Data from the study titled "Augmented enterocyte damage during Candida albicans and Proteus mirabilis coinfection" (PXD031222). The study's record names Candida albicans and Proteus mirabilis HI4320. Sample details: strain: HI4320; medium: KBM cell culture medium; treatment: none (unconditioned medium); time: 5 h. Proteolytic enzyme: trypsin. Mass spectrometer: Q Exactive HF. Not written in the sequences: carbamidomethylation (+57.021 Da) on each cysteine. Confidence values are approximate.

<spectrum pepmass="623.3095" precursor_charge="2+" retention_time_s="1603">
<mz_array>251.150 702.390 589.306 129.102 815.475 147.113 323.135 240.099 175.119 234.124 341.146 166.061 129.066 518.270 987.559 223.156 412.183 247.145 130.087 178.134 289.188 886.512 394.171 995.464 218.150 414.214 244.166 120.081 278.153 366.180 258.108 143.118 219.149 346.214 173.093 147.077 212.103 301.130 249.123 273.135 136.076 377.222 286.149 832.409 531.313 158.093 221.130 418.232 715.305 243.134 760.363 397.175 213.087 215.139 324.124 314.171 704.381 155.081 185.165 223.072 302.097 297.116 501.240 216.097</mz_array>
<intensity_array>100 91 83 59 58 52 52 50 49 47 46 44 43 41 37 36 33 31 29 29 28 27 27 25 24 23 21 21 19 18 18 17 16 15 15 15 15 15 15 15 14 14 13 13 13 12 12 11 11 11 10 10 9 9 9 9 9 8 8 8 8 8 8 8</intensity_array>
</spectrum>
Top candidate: LHYEGDLEAAK
ID confidence: near certain
Formula: C55H84N14O19
Intensity explained: 28%
Bonds covered: 7 of 10
Precursor neutral mass: 1244.604 Da
Ions assigned: 129.102 -> y1-H2O, 130.087 -> y1-NH3, 136.076 -> imm. Y, 147.113 -> y1, 218.150 -> y2, 223.156 -> a2, 251.150 -> b2, 289.188 -> y3, 302.097 -> int. EGD, 314.171 -> int. LEA, 414.214 -> b3, 418.232 -> y4, 531.313 -> y5, 715.305 -> b6, 832.409 -> y8, 995.464 -> y9
Likely interfering peptide: EQTALLASQQR, 2+, precursor 622.83. Ions: 175.119 -> y1, 258.108 -> b2, 518.270 -> y4, 589.306 -> y5, 702.390 -> y6, 815.475 -> y7, 886.512 -> y8, 987.559 -> y9